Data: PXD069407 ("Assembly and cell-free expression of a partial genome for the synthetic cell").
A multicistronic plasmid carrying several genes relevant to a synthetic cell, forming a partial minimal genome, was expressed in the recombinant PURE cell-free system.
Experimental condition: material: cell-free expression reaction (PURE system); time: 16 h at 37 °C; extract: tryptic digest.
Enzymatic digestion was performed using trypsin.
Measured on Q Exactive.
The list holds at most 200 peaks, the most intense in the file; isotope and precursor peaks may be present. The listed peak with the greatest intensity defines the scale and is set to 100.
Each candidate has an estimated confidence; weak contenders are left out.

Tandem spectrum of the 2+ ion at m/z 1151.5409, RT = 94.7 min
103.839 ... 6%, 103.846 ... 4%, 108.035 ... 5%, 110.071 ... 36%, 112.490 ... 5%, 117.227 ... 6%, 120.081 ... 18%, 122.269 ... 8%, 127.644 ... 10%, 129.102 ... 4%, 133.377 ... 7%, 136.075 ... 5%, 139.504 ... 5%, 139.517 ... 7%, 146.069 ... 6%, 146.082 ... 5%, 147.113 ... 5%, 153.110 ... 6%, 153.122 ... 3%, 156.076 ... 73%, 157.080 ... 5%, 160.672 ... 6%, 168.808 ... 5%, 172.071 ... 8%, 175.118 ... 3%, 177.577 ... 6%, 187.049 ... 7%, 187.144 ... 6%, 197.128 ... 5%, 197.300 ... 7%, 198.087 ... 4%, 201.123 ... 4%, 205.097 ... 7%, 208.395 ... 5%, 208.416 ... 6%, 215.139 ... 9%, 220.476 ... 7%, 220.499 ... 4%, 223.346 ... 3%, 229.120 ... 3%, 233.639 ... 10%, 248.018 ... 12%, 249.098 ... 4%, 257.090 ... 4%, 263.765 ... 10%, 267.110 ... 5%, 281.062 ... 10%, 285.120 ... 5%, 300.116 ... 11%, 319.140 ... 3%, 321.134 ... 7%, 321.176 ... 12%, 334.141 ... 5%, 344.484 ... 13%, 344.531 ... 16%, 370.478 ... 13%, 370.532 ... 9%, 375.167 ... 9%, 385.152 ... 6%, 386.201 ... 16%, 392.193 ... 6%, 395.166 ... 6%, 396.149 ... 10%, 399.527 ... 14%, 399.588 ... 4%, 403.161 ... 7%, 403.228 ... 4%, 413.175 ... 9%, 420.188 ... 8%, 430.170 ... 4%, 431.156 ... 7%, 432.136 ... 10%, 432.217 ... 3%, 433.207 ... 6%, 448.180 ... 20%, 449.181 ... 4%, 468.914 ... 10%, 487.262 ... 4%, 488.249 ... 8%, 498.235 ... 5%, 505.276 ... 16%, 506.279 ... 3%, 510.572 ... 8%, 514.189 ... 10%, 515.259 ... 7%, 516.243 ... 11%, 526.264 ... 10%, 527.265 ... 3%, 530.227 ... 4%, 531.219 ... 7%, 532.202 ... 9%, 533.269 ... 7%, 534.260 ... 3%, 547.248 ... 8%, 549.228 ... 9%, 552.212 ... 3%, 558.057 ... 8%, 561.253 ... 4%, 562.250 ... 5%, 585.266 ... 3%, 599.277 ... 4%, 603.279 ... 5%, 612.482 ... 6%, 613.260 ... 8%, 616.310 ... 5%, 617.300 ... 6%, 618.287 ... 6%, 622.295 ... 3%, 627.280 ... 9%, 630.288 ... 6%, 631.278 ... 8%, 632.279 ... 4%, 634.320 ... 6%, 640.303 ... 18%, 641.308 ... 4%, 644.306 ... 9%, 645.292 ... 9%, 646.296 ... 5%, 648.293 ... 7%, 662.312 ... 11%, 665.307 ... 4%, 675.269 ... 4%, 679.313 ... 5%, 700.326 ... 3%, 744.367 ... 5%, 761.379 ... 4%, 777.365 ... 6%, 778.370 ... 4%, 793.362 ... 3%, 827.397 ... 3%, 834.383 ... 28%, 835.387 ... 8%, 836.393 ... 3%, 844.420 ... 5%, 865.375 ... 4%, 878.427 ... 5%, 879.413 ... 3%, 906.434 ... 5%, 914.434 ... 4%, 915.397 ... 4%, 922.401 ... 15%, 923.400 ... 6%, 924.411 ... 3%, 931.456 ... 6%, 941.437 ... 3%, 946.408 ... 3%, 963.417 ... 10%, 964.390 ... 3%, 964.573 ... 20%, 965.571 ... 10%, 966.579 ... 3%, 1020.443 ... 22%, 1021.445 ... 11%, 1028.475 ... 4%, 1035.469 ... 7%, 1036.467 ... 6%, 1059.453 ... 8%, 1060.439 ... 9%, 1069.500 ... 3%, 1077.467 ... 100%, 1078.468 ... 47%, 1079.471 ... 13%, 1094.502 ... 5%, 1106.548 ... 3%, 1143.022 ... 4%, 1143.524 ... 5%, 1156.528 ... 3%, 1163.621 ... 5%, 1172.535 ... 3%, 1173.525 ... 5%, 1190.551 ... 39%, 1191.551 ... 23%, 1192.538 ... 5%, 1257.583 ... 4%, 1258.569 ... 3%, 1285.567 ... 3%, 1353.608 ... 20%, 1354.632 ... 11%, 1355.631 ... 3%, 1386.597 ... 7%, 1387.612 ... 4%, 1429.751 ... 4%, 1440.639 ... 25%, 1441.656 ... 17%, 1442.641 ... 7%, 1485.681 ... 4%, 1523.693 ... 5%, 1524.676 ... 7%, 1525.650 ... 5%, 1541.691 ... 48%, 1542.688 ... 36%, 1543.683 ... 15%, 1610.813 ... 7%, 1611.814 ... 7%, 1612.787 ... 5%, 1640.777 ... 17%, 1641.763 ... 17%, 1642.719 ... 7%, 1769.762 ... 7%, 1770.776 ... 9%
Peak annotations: 110.07: immonium H; 120.08: immonium F; 136.08: immonium Y; 156.08: y1; 157.08: y1+i; 172.07: int(NG); 187.14: a2; 197.13: b2-H2O; 201.12: int(VT); 205.10: int(GF); 215.14: b2; 267.11: y2-H2O; 285.12: y2; 319.14: int(NGF); 334.14: int(GFE); 386.20: b4; 395.17: y3-H2O; 396.15: y3-NH3; 413.18: y3; 420.19: int(TNGF); 433.21: int(GFEV); 448.18: int(NGFE); 449.18: int(NGFE)+i; 505.28: a5; 506.28: a5+i; 515.26: b5-H2O; 516.24: b5-NH3; 526.26: y4; 527.27: y4+i; 530.23: y10-H2O²⁺; 533.27: b5; 622.30: y5-H2O; 634.32: a6; 640.30: y5; 641.31: y5+i; 644.31: b6-H2O; 645.29: b6-NH3; 646.30: b6-NH3+i; 662.31: b6; 761.38: b7; 777.37: y6; 778.37: y6+i; 834.38: y7; 835.39: y7+i; 836.39: y7+2i; 844.42: b8-H2O; 931.46: b9-H2O; 946.41: y8-NH3; 963.42: y8; 1020.44: y9; 1021.45: y9+i; 1035.47: y19-H2O²⁺; 1059.45: y10-H2O; 1060.44: y10-NH3; 1077.47: y10; 1078.47: y10+i; 1079.47: y10+2i; 1094.50: b10-H2O; 1143.02: p-NH3²⁺; 1143.52: p-NH3²⁺+i; 1172.54: y11-H2O; 1173.53: y11-NH3; 1190.55: y11; 1191.55: y11+i; 1353.61: y12; 1440.64: y13; 1523.69: y14-H2O; 1524.68: y14-NH3; 1541.69: y14; 1542.69: y14+i; 1543.68: y14+2i; 1640.78: y15
Assignment: LTNGFEVTSYIGGEGHNLQEH - 99%
Modified residues: none | Mass error: +0.5 ppm | Explained intensity: 54% | Bond coverage: 18 of 20 | Protein: Small ribosomal subunit protein uS12 (rpsL, P0A7S5) | Neutral mass: 2301.067 Da | Order not fixed by the main ion series: L1-T2, N3-G4